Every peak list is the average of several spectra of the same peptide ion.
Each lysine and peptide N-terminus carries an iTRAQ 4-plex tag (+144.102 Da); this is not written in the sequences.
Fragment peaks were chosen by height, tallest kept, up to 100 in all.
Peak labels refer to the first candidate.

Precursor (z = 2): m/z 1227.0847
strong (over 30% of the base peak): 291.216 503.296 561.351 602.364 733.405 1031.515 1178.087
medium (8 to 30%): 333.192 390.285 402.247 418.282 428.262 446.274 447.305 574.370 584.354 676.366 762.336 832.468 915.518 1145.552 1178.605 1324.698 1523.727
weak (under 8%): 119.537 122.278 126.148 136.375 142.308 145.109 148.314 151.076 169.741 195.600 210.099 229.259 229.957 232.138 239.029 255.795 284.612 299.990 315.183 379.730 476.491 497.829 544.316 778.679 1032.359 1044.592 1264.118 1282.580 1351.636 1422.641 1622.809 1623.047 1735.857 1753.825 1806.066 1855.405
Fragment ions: 291.216 [y1]; 390.285 [y2]; 447.305 [y3]; 561.351 [y4]; 676.366 [y5]; 1031.515 [y8]; 1145.552 [y9]; 232.138 [b1]; 333.192 [b2]; 446.274 [b3]; 503.296 [b4]; 602.364 [b5]; 733.405 [b6]; 832.468 [b7]; 1422.641 [b12]; 544.316 [y4-NH3]; 1351.636 [y11-H3PO4]; 1523.727 [y13-H3PO4]; 1622.809 [y14-H3PO4]; 1753.825 [y15-H3PO4]; 315.183 [b2-H2O]; 428.262 [b3-H2O]; 584.354 [b5-H2O]; 915.518 [b8-H2O]; 1324.698 [b12-H3PO4]; 418.282 [a3]; 574.370 [a5]; 1178.087 [precursor-H3PO4++]; 145.109 [intact tag]; 1178.605 [precursor-H3PO4++ isotope]
Interpretation: STIGVMVTAS[Phospho]HNPEEDNGVK (confidence 75%); alternatively STIGVMVT[Phospho]ASHNPEEDNGVK (confidence 20%)
The site of the modification is ambiguous.
Protein: Phosphoacetylglucosamine mutase (Pgm3, Q9CYR6); Position in protein: 55-74; Taxon: Mus musculus

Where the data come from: The biological source of the sample is Mus musculus. Fragmentation | HCD.